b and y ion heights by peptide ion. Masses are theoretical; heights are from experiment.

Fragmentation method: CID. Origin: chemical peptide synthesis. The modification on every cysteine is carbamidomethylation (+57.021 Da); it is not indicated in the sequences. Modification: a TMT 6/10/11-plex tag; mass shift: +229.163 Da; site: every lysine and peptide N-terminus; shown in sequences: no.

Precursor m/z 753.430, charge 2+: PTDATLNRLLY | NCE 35
```text
295.17  1% (y2+)
428.27  5% (b2+)
446.77  3% (y7++)
543.30  100% (b3+)
549.81  19% (b8++)
564.35  3% (y4+)
590.32  1% (y10++)
606.35  25% (b9++)
614.33  8% (b4+)
662.89  63% (b10++)
678.39  4% (y5+)
715.38  11% (b5+)
791.48  4% (y6+)
828.47  11% (b6+)
892.53  5% (y7+)
942.51  5% (b7+)
963.56  97% (y8+)
1078.59  5% (y9+)
1179.64  3% (y10+)
```

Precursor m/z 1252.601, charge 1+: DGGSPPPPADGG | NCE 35
```text
416.18  2% (y5+)
513.23  16% (y6+)
546.27  7% (b4+)
610.28  13% (y7+)
643.32  5% (b5+)
707.34  69% (y8+)
740.38  5% (b6+)
794.37  2% (y9+)
837.43  3% (b7+)
908.41  9% (y11+)
1005.52  8% (b9+)
1120.55  100% (b10+)
1177.57  4% (b11+)
```

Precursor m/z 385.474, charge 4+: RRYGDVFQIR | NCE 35
```text
175.12  5% (y1+)
254.82  1% (b4+++)
271.69  1% (b2++)
288.20  7% (y2+)
293.17  100% (b5+++)
326.19  7% (b6+++)
375.21  10% (b7+++)
416.26  12% (y3+)
417.73  8% (y7++)
439.25  14% (b5++)
455.59  4% (b9+++)
488.78  7% (b6++)
562.31  6% (b7++)
563.33  3% (y4+)
626.34  3% (b8++)
662.40  11% (y5+)
```

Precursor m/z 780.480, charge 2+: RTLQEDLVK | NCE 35
```text
376.28  36% (y1+)
386.27  7% (b1+)
475.34  10% (y2+)
486.77  7% (b6++)
487.32  4% (b2+)
537.32  2% (y7++)
543.31  4% (b7++)
587.85  4% (y8++)
588.43  89% (y3+)
592.85  3% (b8++)
600.40  3% (b3+)
703.46  27% (y4+)
728.46  7% (b4+)
832.50  5% (y5+)
857.50  13% (b5+)
960.56  4% (y6+)
972.53  100% (b6+)
1073.64  5% (y7+)
1085.62  7% (b7+)
1174.69  13% (y8+)
1184.68  18% (b8+)
```

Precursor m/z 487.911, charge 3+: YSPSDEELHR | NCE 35
```text
156.59  4% (y2++)
175.12  29% (y1+)
213.13  11% (y3++)
277.66  11% (y4++)
312.18  74% (y2+)
342.18  29% (y5++)
393.23  12% (b1+)
399.69  62% (y6++)
425.26  96% (y3+)
443.21  5% (y7++)
480.27  100% (b2+)
535.25  7% (y9++)
554.30  97% (y4+)
577.32  1% (b3+)
644.31  48% (b9++)
664.35  58% (b4+)
683.35  43% (y5+)
779.38  91% (b5+)
798.37  33% (y6+)
885.41  14% (y7+)
908.42  25% (b6+)
1037.46  25% (b7+)
1150.55  11% (b8+)
```

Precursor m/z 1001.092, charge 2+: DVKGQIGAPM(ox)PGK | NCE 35
```text
530.35  67% (y3+)
774.44  50% (y5+)
801.52  17% (b3+)
829.00  100% (y12++)
902.50  33% (y7+)
986.60  17% (b5+)
1099.69  50% (b6+)
1156.71  17% (b7+)
1200.66  17% (y10+)
1227.75  100% (b8+)
1471.83  33% (b10+)
```

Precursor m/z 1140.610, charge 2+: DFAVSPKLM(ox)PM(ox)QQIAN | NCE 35
```text
345.20  15% (b1+)
492.27  12% (b2+)
563.30  27% (b3+)
573.30  2% (y5+)
658.90  4% (b8++)
662.37  49% (b4+)
717.89  2% (y10++)
720.33  5% (y6+)
732.42  9% (b9++)
749.40  44% (b5+)
780.95  2% (b10++)
809.93  1% (y12++)
817.39  17% (y7+)
846.46  3% (b6+)
854.46  8% (b11++)
859.46  2% (y13++)
894.98  5% (y14++)
918.49  13% (b12++)
964.42  4% (y8+)
968.52  35% (y15++)
982.52  33% (b13++)
1039.06  41% (b14++)
1074.58  70% (b15++)
1077.51  100% (y9+)
1203.71  16% (b7+)
1316.80  30% (b8+)
1434.76  2% (y10+)
1463.83  44% (b9+)
1531.82  15% (y11+)
1618.85  15% (y12+)
1707.92  4% (b11+)
1717.92  3% (y13+)
1936.02  6% (y15+)
```